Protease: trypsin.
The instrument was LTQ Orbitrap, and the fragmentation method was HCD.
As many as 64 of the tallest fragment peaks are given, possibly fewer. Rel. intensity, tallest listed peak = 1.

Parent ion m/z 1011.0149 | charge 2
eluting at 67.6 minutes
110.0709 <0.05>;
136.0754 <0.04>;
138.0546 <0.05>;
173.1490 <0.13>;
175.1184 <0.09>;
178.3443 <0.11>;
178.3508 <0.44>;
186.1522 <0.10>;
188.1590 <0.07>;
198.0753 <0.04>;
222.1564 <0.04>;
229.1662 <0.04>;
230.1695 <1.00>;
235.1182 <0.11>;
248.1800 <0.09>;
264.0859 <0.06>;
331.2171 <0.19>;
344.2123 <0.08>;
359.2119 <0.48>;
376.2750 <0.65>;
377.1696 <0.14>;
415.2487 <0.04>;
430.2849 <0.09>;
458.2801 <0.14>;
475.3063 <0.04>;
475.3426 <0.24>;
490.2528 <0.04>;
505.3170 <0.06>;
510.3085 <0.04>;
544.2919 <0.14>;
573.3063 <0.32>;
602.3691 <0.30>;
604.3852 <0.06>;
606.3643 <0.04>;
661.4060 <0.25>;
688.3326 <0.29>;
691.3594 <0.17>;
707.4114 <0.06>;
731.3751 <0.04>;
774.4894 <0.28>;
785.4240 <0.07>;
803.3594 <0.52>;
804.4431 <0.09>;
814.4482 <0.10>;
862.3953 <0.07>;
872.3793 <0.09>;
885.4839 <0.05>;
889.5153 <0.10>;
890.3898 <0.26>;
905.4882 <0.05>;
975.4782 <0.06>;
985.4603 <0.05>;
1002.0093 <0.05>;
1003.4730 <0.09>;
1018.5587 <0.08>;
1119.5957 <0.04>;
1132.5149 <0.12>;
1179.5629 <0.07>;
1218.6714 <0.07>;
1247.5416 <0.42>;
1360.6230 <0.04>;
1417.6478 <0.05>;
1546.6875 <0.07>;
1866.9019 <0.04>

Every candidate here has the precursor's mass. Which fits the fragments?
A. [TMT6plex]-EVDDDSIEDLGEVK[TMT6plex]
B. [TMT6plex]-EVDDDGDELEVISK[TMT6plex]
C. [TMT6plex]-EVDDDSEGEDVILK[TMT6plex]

(A)
b and y ions matched in the spectrum: 20 for A, 7 for B and 8 for C.

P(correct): 99%
Explained peaks:
230.1695 whole tag
331.2171 a1
359.2119 b1
376.2750 y1
430.2849 a2
458.2801 b2
475.3426 y2
573.3063 b3
604.3852 y3
661.4060 y4
688.3326 b4
774.4894 y5
803.3594 b5
862.3953 a6
872.3793 b6-H2O
889.5153 y6
890.3898 b6
975.4782 a7
985.4603 b7-H2O
1002.0093 prec-H2O^2
1003.4730 b7
1018.5587 y7
1132.5149 b8
1218.6714 y9
1247.5416 b9
1360.6230 b10
1417.6478 b11
1546.6875 b12